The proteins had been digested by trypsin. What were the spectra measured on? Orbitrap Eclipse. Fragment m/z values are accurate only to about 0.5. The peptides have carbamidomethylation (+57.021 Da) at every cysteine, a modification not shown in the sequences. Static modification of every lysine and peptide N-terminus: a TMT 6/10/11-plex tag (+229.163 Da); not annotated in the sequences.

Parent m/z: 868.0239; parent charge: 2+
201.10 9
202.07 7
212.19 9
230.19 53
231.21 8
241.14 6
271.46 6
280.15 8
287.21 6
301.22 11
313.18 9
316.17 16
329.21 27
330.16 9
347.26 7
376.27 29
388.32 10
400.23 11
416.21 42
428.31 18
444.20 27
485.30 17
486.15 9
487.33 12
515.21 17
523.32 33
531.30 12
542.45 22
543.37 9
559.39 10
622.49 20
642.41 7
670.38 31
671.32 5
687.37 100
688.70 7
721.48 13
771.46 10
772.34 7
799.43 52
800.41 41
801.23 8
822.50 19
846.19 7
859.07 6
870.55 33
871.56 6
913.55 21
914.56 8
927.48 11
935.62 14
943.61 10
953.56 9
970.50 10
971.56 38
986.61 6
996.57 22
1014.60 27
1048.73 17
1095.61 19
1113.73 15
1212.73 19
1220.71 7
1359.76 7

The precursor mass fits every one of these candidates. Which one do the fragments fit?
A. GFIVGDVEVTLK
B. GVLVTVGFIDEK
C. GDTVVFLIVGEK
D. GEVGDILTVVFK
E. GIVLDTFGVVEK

GEVGDILTVVFK, listed as D. How many b and y ions match? 3 for A, 3 for B, 4 for C, 18 for D and 4 for E.

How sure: 99%
Annotated peaks:
287.21: b1
376.27: y1
388.32: a2
416.21: b2
487.33: a3
515.21: b3
523.32: y2
622.49: y3
687.37: b5
721.48: y4
822.50: y5
859.07: precursor-H2O++
913.55: b7
914.56: b7 13C
935.62: y6
986.61: a8
996.57: b8-H2O
1014.60: b8
1048.73: y7
1095.61: b9-H2O
1113.73: b9
1212.73: b10
1220.71: y9
1359.76: b11